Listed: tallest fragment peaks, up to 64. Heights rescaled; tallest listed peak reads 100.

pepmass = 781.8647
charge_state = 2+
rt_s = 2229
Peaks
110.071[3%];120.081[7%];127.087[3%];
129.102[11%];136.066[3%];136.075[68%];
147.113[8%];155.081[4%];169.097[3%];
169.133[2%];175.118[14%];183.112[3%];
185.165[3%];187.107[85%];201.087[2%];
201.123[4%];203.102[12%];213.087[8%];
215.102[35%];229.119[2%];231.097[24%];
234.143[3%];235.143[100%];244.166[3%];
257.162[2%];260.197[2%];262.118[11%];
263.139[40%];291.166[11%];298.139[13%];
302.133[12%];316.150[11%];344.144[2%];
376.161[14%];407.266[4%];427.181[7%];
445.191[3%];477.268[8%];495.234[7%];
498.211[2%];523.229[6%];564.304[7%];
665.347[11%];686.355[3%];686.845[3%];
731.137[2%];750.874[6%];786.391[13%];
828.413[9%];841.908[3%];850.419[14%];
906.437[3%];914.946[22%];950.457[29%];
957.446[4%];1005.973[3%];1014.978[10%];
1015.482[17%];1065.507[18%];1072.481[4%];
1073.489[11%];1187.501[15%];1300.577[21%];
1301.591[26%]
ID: YVLDDEYTSSVGSK, 99%
Modified residues: none; Error: +0.0 ppm; Cleavages seen: 11 of 13; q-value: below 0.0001; Organism: Homo sapiens; Measured neutral mass: 1561.715 Da; Residues the ladder does not order: Y1-V2, S10-V11
Matched peaks: y1 at 147.113, y2 at 234.143, y3 at 291.166, y5 at 477.268, y6 at 564.304, y7 at 665.347, y8 at 828.413, y9 at 957.446, y10 at 1072.481, y11 at 1187.501, y12 at 1300.577, b2 at 263.139, y1-H2O at 129.102, a2 at 235.143, int. LDD at 344.144, Imm-Y at 136.075, y12 iso1 at 1301.591

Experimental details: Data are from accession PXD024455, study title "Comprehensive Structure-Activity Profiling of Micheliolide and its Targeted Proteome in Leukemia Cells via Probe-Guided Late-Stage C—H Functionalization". The origin of the sample is Homo sapiens. Digested with trypsin. Spectra from Q Exactive Plus, fragmentation method HCD.